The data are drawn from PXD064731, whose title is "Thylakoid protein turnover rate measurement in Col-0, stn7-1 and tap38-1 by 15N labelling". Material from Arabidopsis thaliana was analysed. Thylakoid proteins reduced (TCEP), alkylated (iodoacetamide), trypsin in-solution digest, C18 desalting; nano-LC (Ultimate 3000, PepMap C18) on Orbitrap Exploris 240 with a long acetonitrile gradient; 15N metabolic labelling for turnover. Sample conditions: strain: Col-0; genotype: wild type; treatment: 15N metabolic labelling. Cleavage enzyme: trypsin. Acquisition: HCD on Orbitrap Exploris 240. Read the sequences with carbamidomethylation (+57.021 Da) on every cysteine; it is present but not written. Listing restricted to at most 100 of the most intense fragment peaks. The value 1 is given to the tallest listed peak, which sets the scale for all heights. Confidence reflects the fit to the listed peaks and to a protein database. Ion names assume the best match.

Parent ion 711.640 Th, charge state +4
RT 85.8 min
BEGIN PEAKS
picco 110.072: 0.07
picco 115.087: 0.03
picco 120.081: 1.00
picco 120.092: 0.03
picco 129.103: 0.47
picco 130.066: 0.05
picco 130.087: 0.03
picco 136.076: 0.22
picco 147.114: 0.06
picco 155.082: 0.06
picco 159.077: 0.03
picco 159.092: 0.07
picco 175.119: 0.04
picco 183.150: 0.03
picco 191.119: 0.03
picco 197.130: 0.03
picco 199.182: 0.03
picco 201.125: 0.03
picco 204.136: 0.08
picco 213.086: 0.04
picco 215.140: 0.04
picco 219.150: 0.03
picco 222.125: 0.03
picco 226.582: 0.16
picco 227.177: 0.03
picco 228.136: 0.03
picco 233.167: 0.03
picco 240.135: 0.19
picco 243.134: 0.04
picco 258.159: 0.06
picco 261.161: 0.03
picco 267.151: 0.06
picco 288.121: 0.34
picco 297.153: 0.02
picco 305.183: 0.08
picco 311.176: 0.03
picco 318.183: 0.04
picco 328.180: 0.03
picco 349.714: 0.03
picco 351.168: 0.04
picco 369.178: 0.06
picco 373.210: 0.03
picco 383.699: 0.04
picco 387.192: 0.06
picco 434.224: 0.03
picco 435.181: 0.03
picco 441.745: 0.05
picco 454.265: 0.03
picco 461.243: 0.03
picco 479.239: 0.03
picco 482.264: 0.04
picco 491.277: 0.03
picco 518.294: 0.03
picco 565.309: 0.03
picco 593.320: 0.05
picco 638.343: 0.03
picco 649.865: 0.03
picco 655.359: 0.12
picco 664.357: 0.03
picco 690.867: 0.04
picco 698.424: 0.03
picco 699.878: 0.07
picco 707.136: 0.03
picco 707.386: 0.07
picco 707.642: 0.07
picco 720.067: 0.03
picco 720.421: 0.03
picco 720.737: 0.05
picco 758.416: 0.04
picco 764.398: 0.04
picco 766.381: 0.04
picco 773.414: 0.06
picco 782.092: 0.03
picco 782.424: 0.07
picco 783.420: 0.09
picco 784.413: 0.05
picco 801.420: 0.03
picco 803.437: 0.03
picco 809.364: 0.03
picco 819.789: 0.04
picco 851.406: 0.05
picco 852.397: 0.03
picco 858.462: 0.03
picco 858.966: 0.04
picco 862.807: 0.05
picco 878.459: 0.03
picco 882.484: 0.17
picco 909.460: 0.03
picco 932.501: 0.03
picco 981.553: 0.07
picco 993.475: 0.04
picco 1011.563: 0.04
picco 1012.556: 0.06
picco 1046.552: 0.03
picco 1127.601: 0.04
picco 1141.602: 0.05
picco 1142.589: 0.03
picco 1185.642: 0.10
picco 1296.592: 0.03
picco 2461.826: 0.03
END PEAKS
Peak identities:
imm. F	120.081
y1-18	129.103
b2-18	240.135
y8	882.484
y6	655.359
y11	1185.642
y7	783.420
y3	305.183
y2	204.136
b13^2+	699.878
y22^3+ isotope	782.424
imm. H	110.072
parent-17^4+	707.386
y9	981.553
parent-17^4+ isotope	707.642
b14^2+	773.414
b3-18	369.178
b3	387.192
b9	1012.556
y1	147.114
y11^2+	593.320
y24^3+	862.807
y8^2+	441.745
b13-18^2+	690.867
b4-18	482.264
y21^3+	758.416
y7-17	766.381
y23^3+	819.789
EL internal	243.134
b16^2+ isotope	858.966
EL-28 internal	215.140
b14-18^2+	764.398
FLG internal	318.183
y7-17^2+	383.699
y12^2+	649.865
b16^2+	858.462
FL-28 internal	233.167
y5	518.294
y22^3+	782.092
VQHN internal	479.239
y1-17	130.087
TG internal	159.077
b12^2+	664.357
VT internal	201.125
VQ internal	228.136
FL internal	261.161
y9^2+	491.277
parent-18^4+	707.136
y6^2+	328.180
y20^3+	720.067
First choice: EKELAN(+0.98)GRLAMLAFLGFVVQHNVTGK (0.75)